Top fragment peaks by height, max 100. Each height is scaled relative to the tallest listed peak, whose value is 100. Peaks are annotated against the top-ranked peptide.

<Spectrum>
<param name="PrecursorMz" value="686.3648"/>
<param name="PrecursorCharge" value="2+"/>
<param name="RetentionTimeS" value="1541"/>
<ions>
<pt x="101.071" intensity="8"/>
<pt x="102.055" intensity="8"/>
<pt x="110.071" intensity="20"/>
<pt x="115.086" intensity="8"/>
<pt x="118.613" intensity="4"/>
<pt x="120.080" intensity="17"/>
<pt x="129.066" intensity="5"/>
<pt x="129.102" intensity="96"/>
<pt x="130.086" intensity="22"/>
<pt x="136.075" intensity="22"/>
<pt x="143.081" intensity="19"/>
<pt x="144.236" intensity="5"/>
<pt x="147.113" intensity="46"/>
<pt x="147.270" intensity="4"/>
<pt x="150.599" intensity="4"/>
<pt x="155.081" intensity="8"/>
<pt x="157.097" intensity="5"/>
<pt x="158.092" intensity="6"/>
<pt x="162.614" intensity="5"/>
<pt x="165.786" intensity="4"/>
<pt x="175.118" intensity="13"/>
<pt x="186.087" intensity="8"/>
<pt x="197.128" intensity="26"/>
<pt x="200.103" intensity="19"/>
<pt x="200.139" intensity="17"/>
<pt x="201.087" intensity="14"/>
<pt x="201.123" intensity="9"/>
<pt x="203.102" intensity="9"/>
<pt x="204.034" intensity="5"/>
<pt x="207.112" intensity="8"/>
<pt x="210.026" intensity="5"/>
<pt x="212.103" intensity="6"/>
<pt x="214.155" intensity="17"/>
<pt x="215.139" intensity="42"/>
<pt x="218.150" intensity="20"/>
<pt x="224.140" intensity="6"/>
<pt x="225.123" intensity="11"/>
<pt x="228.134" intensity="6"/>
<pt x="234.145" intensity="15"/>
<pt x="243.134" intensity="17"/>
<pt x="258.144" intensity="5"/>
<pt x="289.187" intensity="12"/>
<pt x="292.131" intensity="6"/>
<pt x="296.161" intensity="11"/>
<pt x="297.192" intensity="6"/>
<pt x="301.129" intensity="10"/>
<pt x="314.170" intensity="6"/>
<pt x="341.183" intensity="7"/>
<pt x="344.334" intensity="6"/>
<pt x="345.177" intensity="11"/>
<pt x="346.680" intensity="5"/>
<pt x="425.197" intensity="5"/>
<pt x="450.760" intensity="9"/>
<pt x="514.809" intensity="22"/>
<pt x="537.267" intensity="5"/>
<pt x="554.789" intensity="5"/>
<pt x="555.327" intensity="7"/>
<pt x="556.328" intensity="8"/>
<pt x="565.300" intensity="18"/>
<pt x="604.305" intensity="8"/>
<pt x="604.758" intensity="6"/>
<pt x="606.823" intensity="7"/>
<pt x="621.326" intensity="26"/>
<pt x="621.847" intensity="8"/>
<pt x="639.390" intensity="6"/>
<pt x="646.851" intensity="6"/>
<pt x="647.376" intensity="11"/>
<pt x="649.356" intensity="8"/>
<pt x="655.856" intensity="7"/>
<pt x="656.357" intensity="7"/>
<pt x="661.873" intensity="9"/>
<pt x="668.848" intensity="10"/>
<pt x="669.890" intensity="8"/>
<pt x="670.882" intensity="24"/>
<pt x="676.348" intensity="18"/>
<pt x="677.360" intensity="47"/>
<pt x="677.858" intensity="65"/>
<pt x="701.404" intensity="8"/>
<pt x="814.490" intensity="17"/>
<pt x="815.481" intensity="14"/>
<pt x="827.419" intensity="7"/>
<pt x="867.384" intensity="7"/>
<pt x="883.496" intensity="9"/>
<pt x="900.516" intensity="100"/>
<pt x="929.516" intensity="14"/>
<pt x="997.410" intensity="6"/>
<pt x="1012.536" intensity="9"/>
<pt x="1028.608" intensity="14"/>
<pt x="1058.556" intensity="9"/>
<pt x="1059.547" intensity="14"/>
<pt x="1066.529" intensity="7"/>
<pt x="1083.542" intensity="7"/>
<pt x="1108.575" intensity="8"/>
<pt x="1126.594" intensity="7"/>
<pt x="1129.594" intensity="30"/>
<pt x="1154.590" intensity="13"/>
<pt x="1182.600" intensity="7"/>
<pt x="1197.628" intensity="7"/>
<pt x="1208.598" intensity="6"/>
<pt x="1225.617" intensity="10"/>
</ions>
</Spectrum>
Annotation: 147.11 y1, 218.15 y2, 289.19 y3, 701.40 y6, 814.49 y7, 929.52 y8, 1058.56 y9, 1129.59 y10, 565.30 y10^2+, 621.85 y11^2+, 243.13 b2, 314.17 b3, 827.42 b7, 1083.54 b9, 1154.59 b10, 1225.62 b11, 129.10 y1-H2O, 130.09 y1-NH3, 200.14 y2-H2O, 201.12 y2-NH3, 225.12 b2-H2O, 296.16 b3-H2O, 1208.60 b11-NH3, 604.31 b11-H2O^2+, 102.06 a1, 215.14 a2, 1197.63 a11, 677.36 prec-H2O^2+, 677.86 prec-NH3^2+, 101.07 immonium Q
Rank 1: Q(+0.98)LAEDLRQQAAK, 0.99
PTMs: deamidation on Q1
Elemental formula: C57H98N18O21
Calculated monoisotopic mass: 1370.7154 Da
Mass error: -0.3 ppm
Intensity explained: 44%
Backbone bonds with an ion: 10 of 11
Residues whose order the peaks leave open: none

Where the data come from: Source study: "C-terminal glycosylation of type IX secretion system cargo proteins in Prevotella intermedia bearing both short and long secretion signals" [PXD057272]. Taxon: Prevotella intermedia ATCC 25611 = DSM 20706. The sample: strain: ATCC 25611; medium: brain-heart infusion and tryptic soy broth with hemin, vitamin K and cysteine; time: 24 h growth. The digestion used trypsin. Instrument: Orbitrap Fusion Lumos.